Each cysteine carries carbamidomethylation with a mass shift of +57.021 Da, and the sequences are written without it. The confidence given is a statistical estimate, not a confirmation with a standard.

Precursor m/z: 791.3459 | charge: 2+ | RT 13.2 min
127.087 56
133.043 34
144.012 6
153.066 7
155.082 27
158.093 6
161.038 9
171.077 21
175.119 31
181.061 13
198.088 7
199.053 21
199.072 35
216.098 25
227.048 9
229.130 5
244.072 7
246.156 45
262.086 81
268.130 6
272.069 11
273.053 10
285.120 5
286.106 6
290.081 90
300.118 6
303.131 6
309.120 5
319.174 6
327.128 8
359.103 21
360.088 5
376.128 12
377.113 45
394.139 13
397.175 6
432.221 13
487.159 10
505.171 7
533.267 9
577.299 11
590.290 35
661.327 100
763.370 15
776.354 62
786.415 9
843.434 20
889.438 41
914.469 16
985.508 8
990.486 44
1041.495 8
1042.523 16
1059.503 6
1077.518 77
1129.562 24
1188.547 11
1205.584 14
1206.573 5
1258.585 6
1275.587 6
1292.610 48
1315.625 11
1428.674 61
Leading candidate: CESQSTLDAGTGEAR (99%)
Modifications: only the fixed ones | Elemental formula: C60H100N20O28S | Theoretical neutral mass: 1580.6737 Da | Intensity explained: 64% | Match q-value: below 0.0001 | From protein: Pentraxin (PTX) domain-containing protein (NPTX1, A0ABI7ZR27) | Residues: 89-103
Annotated peaks: y(1)+ at 175.119 | y(2)+ at 246.156 | y(4)+ at 432.221 | y(5)+ at 533.267 | y(6)+ at 590.290 | y(7)+ at 661.327 | y(8)+ at 776.354 | y(9)+ at 889.438 | y(10)+ at 990.486 | y(11)+ at 1077.518 | y(12)+ at 1205.584 | y(13)+ at 1292.610 | b(2)+ at 290.081 | b(3)+ at 377.113 | b(4)+ at 505.171 | y(1)-NH3+ at 158.093 | y(2)-NH3+ at 229.130 | y(11)-H2O+ at 1059.503 | y(12)-NH3+ at 1188.547 | y(13)-NH3+ at 1275.587 | b(2)-H2O+ at 272.069 | b(3)-H2O+ at 359.103 | b(4)-H2O+ at 487.159 | a(1)+ at 133.043 | a(2)+ at 262.086 | internal-SQ-H2O at 198.088 | internal-SQ at 216.098 | internal-SQS-H2O at 285.120 | internal-SQS at 303.131

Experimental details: The origin of the sample is Felis catus. The protein sample was treated with trypsin for digestion. For these measurements the instrument was Q Exactive HF and fragmentation was done by HCD.